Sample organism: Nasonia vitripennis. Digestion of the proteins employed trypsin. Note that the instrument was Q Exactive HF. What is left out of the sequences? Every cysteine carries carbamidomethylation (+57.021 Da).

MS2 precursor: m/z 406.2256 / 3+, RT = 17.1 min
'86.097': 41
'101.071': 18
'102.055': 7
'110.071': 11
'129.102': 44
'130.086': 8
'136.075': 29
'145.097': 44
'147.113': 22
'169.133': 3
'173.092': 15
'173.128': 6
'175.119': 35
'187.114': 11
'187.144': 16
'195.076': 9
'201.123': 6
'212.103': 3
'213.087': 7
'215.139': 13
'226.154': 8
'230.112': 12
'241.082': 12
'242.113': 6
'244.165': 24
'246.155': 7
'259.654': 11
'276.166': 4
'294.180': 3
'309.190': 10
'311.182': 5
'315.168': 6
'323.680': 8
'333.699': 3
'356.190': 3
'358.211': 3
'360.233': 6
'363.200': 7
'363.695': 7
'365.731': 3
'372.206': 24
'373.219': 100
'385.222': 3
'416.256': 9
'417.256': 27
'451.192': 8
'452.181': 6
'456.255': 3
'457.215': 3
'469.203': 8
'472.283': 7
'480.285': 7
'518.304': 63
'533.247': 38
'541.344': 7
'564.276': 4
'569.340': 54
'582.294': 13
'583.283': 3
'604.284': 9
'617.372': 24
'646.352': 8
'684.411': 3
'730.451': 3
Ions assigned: immonium L/I (86.097), a1 (101.071), immonium E (102.055), y1 (175.119), a2 (230.112), b2-NH3 (241.082), y5++ (259.654), y6++ (309.190), int VTGG (315.168), y3 (360.233), y7++ (365.731), y8++ (416.256), y4 (417.256), b5-H2O (469.203), y10++ (480.285), y5 (518.304), y6 (617.372), y7 (730.451)
Rank 1: QEGATLVTGGKR
Probability correct: 99%
Runners-up: n/a
Modifications: none | Calculated monoisotopic mass: 1215.6571 Da | Intensity explained: 32% | Bonds covered: 8 of 11 | Protein: Aldehyde dehydrogenase domain-containing protein (A0A7M7QWC3) | Organism: Nasonia vitripennis